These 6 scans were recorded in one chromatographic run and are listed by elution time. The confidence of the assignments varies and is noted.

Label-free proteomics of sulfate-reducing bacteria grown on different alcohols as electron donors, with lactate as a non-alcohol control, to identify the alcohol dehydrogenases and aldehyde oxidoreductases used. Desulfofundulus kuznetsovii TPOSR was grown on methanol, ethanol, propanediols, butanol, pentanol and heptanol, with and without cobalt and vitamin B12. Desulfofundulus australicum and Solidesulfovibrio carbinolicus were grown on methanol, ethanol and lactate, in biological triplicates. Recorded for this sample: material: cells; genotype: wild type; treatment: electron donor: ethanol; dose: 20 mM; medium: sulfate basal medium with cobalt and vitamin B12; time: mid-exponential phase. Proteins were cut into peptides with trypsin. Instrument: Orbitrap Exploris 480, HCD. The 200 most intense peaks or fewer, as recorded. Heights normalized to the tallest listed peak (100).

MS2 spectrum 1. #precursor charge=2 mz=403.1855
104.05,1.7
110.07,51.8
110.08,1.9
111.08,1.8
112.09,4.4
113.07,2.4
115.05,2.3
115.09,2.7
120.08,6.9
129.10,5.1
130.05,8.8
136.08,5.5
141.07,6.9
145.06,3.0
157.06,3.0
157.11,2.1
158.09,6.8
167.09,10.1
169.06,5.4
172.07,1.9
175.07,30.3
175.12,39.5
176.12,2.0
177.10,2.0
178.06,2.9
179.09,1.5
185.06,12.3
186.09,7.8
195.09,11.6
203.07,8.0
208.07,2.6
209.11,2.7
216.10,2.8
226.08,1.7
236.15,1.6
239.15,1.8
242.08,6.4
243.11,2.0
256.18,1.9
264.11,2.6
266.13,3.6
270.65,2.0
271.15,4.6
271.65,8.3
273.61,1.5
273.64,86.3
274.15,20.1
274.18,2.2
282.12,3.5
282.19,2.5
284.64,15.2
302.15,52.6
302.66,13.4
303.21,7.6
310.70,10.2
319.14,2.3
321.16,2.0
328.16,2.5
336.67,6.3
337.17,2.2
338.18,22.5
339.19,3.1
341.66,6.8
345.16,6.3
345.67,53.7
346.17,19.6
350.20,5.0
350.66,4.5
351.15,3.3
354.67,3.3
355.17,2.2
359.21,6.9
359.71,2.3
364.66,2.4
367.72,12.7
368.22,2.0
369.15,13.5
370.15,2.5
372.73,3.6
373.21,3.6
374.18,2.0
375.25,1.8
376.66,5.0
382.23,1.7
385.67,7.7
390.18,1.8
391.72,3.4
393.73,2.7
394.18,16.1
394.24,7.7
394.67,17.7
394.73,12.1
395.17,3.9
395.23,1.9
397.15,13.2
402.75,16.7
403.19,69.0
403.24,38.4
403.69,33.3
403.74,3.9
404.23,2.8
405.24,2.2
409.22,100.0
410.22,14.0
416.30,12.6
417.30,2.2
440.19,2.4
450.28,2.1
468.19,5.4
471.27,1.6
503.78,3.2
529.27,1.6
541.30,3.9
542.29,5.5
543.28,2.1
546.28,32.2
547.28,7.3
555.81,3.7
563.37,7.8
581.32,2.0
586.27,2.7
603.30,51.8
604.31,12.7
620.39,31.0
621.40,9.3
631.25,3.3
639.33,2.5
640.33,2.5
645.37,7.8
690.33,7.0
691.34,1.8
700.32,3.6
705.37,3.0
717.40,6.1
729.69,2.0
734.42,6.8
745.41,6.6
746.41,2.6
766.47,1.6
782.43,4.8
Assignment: DSGHAYR (prob. 99%)
PTMs: none | Elemental formula: C33H48N12O12 | Precursor error: +6.2 ppm | Matched intensity: 66% | Backbone bonds with an ion: 6 of 6 | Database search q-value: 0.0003 | Measured neutral mass: 804.356 Da
Annotation: immonium H = 110.07; immonium H 13C = 111.08; immonium R-NH3 = 112.09; immonium Y = 136.08; int SG = 145.06; y1-H2O = 157.11; y1-NH3 = 158.09; int GH-CO = 167.09; a2 = 175.07; y1 = 175.12; b2-H2O = 185.06; int GH = 195.09; b2 = 203.07; int HA = 209.11; b3-H2O = 242.08; int SGH-H2O = 264.11; int GHA = 266.13; y4++ = 273.64; y4++ 13C = 274.15; int SGH = 282.12; y5++ = 302.15; y5++ 13C = 302.66; y2-NH3 = 321.16; y6-H2O++ = 336.67; y6-H2O++ 13C = 337.17; y2 = 338.18; y6++ = 345.67; y6++ 13C = 346.17; a4 = 369.15; precursor-H2O++ = 394.18; precursor-NH3++ = 394.67; precursor-NH3++ 13C = 395.17; b4 = 397.15; precursor++ = 403.19; precursor++ 13C = 403.69; y3 = 409.22; y3 13C = 410.22; a5 = 440.19; b5 = 468.19; y4 = 546.28; y4 13C = 547.28; y5-NH3 = 586.27; y5 = 603.30; y5 13C = 604.31; b6 = 631.25; y6 = 690.33; y6 13C = 691.34

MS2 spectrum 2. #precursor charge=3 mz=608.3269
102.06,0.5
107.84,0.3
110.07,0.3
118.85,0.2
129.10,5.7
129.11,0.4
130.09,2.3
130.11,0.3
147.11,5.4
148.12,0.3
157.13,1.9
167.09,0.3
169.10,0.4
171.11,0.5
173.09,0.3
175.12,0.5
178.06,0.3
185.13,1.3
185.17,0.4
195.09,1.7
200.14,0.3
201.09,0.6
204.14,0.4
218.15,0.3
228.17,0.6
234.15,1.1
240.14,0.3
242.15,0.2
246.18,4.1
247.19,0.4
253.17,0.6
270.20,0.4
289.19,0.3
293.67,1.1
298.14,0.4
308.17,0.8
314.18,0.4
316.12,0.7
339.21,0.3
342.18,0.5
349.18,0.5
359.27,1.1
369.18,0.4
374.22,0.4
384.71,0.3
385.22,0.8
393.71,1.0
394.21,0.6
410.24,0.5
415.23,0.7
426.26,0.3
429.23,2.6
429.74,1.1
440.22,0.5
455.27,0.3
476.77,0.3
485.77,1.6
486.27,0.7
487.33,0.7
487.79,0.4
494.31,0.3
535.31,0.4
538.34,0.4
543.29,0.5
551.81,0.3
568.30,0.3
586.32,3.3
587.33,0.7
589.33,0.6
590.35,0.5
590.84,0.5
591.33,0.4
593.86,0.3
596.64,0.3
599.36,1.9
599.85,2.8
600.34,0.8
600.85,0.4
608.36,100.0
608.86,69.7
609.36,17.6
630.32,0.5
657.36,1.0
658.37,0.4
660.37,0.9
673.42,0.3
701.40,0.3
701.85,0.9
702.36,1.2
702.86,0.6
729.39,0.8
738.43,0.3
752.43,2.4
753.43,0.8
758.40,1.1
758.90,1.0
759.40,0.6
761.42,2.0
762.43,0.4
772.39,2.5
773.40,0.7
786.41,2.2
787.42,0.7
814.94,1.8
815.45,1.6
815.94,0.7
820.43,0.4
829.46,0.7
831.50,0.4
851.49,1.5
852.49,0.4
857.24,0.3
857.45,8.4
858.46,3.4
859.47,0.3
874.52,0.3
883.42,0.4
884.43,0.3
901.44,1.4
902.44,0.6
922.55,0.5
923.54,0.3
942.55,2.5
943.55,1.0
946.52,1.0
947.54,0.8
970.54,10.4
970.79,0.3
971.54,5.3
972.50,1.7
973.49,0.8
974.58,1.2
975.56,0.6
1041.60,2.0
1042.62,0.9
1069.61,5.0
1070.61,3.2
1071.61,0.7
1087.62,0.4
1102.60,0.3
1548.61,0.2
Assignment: ALEAKPAAVAEDAPAEAAK (prob. 99%)
PTMs: none | Elemental formula: C79H131N21O28 | Precursor error: +6.4 ppm | Matched intensity: 12% | Backbone bonds with an ion: 12 of 18 | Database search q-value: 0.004 | Measured neutral mass: 1821.959 Da
Annotation: immonium E = 102.06; y1-H2O = 129.10; y1-NH3 = 130.09; y1-H2O 13C = 130.11; y1 = 147.11; y1 13C = 148.12; a2 = 157.13; b2 = 185.13; y2-H2O = 200.14; y2 = 218.15; int PAA = 240.14; int AAV = 242.15; y3 = 289.19; y6++ = 293.67; int PAE = 298.14; b3 = 314.18; int AED = 316.12; int PAAV = 339.21; b4 = 385.22; int PAAVA = 410.24; b9++ = 426.26; int PAEAA = 440.22; y6-H2O = 568.30; y6 = 586.32; y6 13C = 587.33; y7 = 657.36; y7 13C = 658.37; b8 = 752.43; b8 13C = 753.43; y8 = 772.39; y8 13C = 773.40; b9 = 851.49; b9 13C = 852.49; y9-H2O = 883.42; y9-H2O 13C = 884.43; y9 = 901.44; y9 13C = 902.44; b10 = 922.55; b10 13C = 923.54

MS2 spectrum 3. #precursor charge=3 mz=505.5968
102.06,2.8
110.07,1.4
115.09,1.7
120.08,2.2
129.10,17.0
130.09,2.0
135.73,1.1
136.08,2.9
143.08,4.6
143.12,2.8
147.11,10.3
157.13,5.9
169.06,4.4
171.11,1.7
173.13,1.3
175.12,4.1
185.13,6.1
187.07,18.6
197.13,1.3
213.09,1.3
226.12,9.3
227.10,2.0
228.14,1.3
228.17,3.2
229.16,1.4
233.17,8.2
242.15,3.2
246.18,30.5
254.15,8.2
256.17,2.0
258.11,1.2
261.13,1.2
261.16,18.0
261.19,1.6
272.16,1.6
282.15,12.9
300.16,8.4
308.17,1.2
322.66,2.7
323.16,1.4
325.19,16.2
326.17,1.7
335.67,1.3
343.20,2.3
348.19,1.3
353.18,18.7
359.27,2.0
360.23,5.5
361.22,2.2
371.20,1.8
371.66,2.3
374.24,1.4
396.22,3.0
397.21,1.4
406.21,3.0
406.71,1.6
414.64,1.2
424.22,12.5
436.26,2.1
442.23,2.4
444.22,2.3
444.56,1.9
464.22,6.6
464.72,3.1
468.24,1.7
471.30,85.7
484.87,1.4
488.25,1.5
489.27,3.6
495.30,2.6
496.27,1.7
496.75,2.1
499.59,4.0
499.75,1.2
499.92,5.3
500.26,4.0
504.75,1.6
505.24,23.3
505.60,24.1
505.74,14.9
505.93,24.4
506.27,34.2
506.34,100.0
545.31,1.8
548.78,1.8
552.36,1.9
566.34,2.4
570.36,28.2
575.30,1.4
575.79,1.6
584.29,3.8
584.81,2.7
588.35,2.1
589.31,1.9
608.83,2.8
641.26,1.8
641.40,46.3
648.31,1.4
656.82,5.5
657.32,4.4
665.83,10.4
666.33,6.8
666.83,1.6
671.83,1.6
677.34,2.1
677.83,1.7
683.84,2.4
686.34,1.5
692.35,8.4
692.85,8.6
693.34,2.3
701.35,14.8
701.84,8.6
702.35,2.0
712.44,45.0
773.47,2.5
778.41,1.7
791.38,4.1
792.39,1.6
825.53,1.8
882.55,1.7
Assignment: IAYAVADGKVQVSR with a calcium ion in place of two protons (+37.947 Da) (unlocalised) (prob. 75%); or anything else (prob. 25%)
Measured neutral mass: 1513.769 Da
Annotation: immonium Y = 136.08; a2 = 157.13; y1 = 175.12; b2 = 185.13; b3 = 348.19; y3 = 361.22; y12+++ = 444.22; y12+++ 13C = 444.56; b9++ = 464.22; b9++ 13C = 464.72; precursor-H2O+++ = 499.59; precursor-NH3+++ = 499.92; precursor-NH3+++ 13C = 500.26; precursor+++ = 505.60; precursor+++ 13C = 505.93; precursor+++ 13C2 = 506.27; y10++ = 548.78; y11-H2O++ = 575.30; y11-NH3++ = 575.79; y11++ = 584.29; y5 = 588.35; y12-H2O++ = 656.82; y12-H2O++ 13C = 657.32; y12++ = 665.83; y12++ 13C = 666.33; y12++ 13C2 = 666.83; y13-H2O++ = 692.35; y13-H2O++ 13C = 692.85; y13-H2O++ 13C2 = 693.34; y13++ = 701.35; y13++ 13C = 701.84; y13++ 13C2 = 702.35; y7 = 773.47

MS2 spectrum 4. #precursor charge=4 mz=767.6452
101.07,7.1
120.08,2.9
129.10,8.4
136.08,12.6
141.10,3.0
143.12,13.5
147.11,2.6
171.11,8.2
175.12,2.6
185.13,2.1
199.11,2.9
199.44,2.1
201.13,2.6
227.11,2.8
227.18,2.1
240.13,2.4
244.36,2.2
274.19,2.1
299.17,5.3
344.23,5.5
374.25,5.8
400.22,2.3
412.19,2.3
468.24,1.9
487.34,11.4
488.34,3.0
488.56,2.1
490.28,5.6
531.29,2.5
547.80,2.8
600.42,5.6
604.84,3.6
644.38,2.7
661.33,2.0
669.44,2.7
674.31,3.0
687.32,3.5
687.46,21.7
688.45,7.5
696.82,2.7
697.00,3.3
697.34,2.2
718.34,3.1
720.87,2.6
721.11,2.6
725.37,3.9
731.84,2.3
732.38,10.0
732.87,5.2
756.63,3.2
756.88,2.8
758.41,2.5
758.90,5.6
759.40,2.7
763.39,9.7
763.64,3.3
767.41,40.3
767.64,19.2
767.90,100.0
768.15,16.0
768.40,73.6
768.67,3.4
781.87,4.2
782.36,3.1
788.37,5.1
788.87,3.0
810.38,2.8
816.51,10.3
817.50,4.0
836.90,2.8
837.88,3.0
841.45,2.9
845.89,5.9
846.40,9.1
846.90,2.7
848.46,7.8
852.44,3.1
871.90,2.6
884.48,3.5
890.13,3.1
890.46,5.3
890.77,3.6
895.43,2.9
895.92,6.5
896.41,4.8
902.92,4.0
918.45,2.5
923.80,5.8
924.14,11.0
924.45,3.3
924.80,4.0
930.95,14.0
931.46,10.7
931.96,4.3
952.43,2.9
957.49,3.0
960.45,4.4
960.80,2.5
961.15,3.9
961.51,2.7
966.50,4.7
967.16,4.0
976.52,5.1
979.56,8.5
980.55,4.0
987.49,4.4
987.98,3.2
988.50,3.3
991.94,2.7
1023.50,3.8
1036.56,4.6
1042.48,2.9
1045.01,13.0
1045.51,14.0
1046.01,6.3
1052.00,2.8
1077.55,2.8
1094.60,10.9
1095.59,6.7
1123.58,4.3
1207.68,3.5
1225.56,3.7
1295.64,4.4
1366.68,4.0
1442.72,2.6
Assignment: AVQTGGPSGGALANKDLDVAIDYESLIARK, carrying a calcium ion in place of two protons (+37.947 Da) at an undetermined site (prob. 90%)
Measured neutral mass: 3066.552 Da
Annotation: immonium Q = 101.07; y1-H2O = 129.10; immonium Y = 136.08; a2 = 143.12; y1 = 147.11; b2 = 171.11; int AL = 185.13; int SL = 201.13; int LI = 227.18; b3 = 299.17; y6++ = 344.23; y3 = 374.25; b4 = 400.22; y4 = 487.34; y4 13C = 488.34; y8++ = 490.28; y9++ = 547.80; y5 = 600.42; y6-H2O = 669.44; y6 = 687.46; y6 13C = 688.45; b16++ = 731.84; precursor-NH3++++ = 763.39; precursor-NH3++++ 13C = 763.64; precursor++++ = 767.64; b17++ = 788.37; b17++ 13C = 788.87; y7 = 816.51; b18-H2O++ = 836.90; b18++ = 845.89; y26+++ = 890.13; y26+++ 13C = 890.46; b19++ = 895.43; y27+++ = 923.80; y27+++ 13C = 924.14; b20++ = 930.95; y28+++ = 966.50; y8 = 979.56; b21++ = 987.49; b22++ = 1045.01; b22++ 13C = 1045.51; b22++ 13C2 = 1046.01; y9 = 1094.60; y9 13C = 1095.59; y10 = 1207.68; b25-H2O++ = 1225.56

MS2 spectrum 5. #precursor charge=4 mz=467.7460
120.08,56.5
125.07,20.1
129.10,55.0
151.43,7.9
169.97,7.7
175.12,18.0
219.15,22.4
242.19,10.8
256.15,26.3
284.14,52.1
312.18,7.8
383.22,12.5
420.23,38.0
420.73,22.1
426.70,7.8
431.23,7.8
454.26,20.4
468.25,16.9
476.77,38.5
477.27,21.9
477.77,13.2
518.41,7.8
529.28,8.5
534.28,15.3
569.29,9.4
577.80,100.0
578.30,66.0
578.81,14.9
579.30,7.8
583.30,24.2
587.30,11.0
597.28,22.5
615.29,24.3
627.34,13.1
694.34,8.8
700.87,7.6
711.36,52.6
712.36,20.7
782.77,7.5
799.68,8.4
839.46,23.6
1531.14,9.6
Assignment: PWPSFVSDIKQEAAHR (prob. 99%)
PTMs: none | Elemental formula: C85H126N24O24 | Precursor error: +9.2 ppm | Matched intensity: 81% | Backbone bonds with an ion: 13 of 15 | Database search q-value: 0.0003 | Measured neutral mass: 1866.955 Da
Annotation: immonium F = 120.08; y1 = 175.12; int IK = 242.19; a2 = 256.15; b2 = 284.14; y2 = 312.18; y3 = 383.22; y7++ = 420.23; y7++ 13C = 420.73; int PSFV = 431.23; y4 = 454.26; y8++ = 476.77; y8++ 13C = 477.27; y8++ 13C2 = 477.77; y9++ = 534.28; y10-NH3++ = 569.29; y10++ = 577.80; y10++ 13C = 578.30; y10++ 13C2 = 578.81; b10++ = 579.30; y5 = 583.30; a5 = 587.30; b5-H2O = 597.28; b5 = 615.29; y11++ = 627.34; y6-NH3 = 694.34; y12++ = 700.87; y6 = 711.36; y6 13C = 712.36; y7 = 839.46

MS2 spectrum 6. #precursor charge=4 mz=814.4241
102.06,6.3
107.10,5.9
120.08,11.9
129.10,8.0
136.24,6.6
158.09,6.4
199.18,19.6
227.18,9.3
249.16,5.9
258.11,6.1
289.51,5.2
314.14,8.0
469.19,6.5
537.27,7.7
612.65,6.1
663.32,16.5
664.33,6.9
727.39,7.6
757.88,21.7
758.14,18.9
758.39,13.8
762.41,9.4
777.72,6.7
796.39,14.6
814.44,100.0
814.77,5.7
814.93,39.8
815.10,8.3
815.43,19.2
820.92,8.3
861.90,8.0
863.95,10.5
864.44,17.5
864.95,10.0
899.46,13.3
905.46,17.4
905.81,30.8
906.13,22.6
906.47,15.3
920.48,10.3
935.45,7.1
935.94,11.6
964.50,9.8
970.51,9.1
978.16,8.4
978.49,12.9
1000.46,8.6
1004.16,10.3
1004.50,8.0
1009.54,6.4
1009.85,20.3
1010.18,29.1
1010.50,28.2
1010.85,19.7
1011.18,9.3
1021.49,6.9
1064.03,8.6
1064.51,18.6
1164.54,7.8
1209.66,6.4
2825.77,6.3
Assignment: ILPSEPAN[Deamidated]HTGPLSLSGELDAALAHVGQMTAR (prob. 35%); or ILPSEPANHTGPLSLSGELDAALAHVGQMTAR with an M+1 precursor (prob. 20%); or anything else (prob. 45%)
Deamidation and a 13C precursor both add about 1 Da.
Measured neutral mass: 3253.667 Da
Annotation for the first candidate: immonium E = 102.06; y1-NH3 = 158.09; a2 = 199.18; b2 = 227.18; int DAA = 258.11; int PSE = 314.14; y6 = 663.32; y6 13C = 664.33; y14++ = 727.39; y30++++ = 757.88; y30++++ 13C = 758.14; y30++++ 13C2 = 758.39; y7 = 762.41; y17++ = 863.95; y17++ 13C = 864.44; y17++ 13C2 = 864.95; y8 = 899.46; y18++ = 920.48; y9 = 970.51